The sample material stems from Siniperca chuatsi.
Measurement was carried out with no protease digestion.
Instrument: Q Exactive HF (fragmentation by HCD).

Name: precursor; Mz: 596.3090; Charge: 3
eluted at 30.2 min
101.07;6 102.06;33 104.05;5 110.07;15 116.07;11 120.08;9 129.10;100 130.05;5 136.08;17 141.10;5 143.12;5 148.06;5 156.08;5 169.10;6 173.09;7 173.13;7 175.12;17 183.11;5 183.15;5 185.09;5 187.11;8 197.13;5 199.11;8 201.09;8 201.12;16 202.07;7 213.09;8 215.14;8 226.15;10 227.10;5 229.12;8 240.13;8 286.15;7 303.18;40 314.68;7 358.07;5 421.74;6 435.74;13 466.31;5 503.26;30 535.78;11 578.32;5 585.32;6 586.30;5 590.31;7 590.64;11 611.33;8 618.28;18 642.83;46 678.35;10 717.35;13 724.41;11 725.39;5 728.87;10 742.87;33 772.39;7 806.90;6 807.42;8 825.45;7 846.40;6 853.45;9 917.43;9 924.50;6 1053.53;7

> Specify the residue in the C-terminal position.
R, arginine.

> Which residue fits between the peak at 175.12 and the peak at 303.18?
gap=128.06; residue=glutamine (Q); residue mass=128.06

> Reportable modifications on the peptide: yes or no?
No, there is none to report.

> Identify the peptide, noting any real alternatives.
SRVRELEAEVDAEQR (very strong, 99%)

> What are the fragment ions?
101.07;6[imm(Q)] 102.06;33[imm(E)] 104.05;5[?] 110.07;15[?] 116.07;11[?] 120.08;9[?] 129.10;100[?] 130.05;5[?] 136.08;17[?] 141.10;5[?] 143.12;5[?] 148.06;5[?] 156.08;5[?] 169.10;6[?] 173.09;7[int. EA-CO] 173.13;7[?] 175.12;17[y_1] 183.11;5[?] 183.15;5[?] 185.09;5[?] 187.11;8[?] 197.13;5[?] 199.11;8[?] 201.09;8[int. EA] 201.12;16[int. EV-CO] 202.07;7[?] 213.09;8[?] 215.14;8[?] 226.15;10[?] 227.10;5[?] 229.12;8[int. EV] 240.13;8[?] 286.15;7[y_2-NH3] 303.18;40[y_2] 314.68;7[b_5²⁺] 358.07;5[?] 421.74;6[?] 435.74;13[b_7²⁺] 466.31;5[?] 503.26;30[y_4] 535.78;11[b_9²⁺] 578.32;5[?] 585.32;6[b_10²⁺] 586.30;5[?] 590.31;7[precursor-H2O³⁺] 590.64;11[precursor-H2O³⁺ M+1] 611.33;8[b_5-NH3] 618.28;18[y_5] 642.83;46[b_11²⁺] 678.35;10[b_12²⁺] 717.35;13[y_6] 724.41;11[b_6-NH3] 725.39;5[?] 728.87;10[?] 742.87;33[b_13²⁺] 772.39;7[y_13²⁺] 806.90;6[b_14²⁺] 807.42;8[?] 825.45;7[?] 846.40;6[y_7] 853.45;9[b_7-NH3] 917.43;9[y_8] 924.50;6[?] 1053.53;7[b_9-NH3]

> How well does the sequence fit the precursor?
Theoretical m/z = 596.3063, thus error = +4.6 ppm.